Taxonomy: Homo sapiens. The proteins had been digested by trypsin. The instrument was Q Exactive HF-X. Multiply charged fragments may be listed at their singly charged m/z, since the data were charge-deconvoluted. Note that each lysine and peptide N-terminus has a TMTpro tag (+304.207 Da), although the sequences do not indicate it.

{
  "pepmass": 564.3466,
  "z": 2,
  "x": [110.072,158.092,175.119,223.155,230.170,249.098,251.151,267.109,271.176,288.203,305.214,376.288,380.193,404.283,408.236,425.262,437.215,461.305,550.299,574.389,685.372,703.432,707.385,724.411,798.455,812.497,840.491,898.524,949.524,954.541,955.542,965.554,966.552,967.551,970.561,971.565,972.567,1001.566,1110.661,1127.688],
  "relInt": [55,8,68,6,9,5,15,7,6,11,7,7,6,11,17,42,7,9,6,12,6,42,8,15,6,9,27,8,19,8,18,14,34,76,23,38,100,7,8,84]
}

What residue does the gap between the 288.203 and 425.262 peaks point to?
The two peaks differ by 137.059; this matches histidine (H), residue mass 137.059.

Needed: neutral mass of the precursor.
That works out to 1126.679 Da: (m/z − 1.00728) × 2.

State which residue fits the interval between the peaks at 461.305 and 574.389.
The separation is 113.084, consistent with leucine or isoleucine (L/I) at residue mass 113.084.

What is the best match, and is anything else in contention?
VGLEHLR
Match confidence: confident

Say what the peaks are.
| m/z | ion |
|---|---|
| 175.119 | y1+ |
| 288.203 | y2+ |
| 425.262 | y3+ |
| 724.411 | y6+ |
| 404.283 | b1+ |
| 461.305 | b2+ |
| 574.389 | b3+ |
| 703.432 | b4+ |
| 840.491 | b5+ |
| 158.092 | y1-NH3+ |
| 271.176 | y2-NH3+ |
| 408.236 | y3-NH3+ |
| 707.385 | y6-NH3+ |
| 376.288 | a1+ |
| 812.497 | a5+ |
| 1127.688 | precursor+ |
| 380.193 | int. LEH |
| 437.215 | int. GLEH |
| 110.072 | H immonium |
| 305.214 | intact tag |

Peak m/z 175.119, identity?
The m/z 175.119 peak is y1+, meaning the last residue (R), charge 1+.